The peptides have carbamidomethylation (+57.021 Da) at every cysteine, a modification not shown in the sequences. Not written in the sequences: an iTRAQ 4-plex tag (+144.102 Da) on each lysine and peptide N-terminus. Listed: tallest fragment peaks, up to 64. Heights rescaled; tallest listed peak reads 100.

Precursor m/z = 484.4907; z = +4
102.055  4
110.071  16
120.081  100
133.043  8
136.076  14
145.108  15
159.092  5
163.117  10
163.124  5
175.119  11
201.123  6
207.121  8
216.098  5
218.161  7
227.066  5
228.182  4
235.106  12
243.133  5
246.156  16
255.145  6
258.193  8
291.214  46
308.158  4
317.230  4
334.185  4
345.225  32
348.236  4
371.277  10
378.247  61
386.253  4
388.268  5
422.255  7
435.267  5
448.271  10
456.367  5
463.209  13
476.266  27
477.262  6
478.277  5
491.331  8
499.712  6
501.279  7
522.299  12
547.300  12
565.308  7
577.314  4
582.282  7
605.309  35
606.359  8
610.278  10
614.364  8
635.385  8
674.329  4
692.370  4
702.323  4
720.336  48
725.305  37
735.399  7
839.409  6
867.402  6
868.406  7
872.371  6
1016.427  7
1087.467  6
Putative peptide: TCGFDFSGALEDISK
Assignment confidence: almost certain, 99%
Other contenders: none in contention
PTMs: only the fixed ones | Chemical formula: C79[13C]6H131N19[15N]2O28S | Calculated mass: 1933.9335 Da | Precursor mass error: +0.1 ppm | Bonds covered: 12 of 14 | Organism: Mus musculus | Observed mass: 1933.934 Da
Identified fragments:
102.055  4 E immonium
110.071  16 ?
120.081  100 F immonium
133.043  8 C(cam) immonium
136.076  14 ?
145.108  15 whole tag
159.092  5 ?
163.117  10 ?
163.124  5 ?
175.119  11 ?
201.123  6 IS internal
207.121  8 ?
216.098  5 SGA internal
218.161  7 a1
227.066  5 ?
228.182  4 ?
235.106  12 FS internal
243.133  5 LE internal
246.156  16 b1
255.145  6 ?
258.193  8 ?
291.214  46 y1
308.158  4 ?
317.230  4 ?
334.185  4 ?
345.225  32 ?
348.236  4 ?
371.277  10 ?
378.247  61 y2
386.253  4 ?
388.268  5 ?
422.255  7 ?
435.267  5 ?
448.271  10 ?
456.367  5 ?
463.209  13 b3
476.266  27 ?
477.262  6 ?
478.277  5 ?
491.331  8 y3
499.712  6 ?
501.279  7 ?
522.299  12 ?
547.300  12 ?
565.308  7 ?
577.314  4 ?
582.282  7 a4
605.309  35 ?
606.359  8 y4
610.278  10 b4
614.364  8 ?
635.385  8 ?
674.329  4 ?
692.370  4 ?
702.323  4 ?
720.336  48 ?
725.305  37 b5
735.399  7 y5
839.409  6 ?
867.402  6 ?
868.406  7 ?
872.371  6 b6
1016.427  7 b8
1087.467  6 b9

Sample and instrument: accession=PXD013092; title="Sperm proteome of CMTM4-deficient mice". Taxon: Mus musculus. Experimental condition: material: sperm; itraq mix: Cmtm4 knockout and wild type. Protease used: trypsin. Spectrometer: Q Exactive.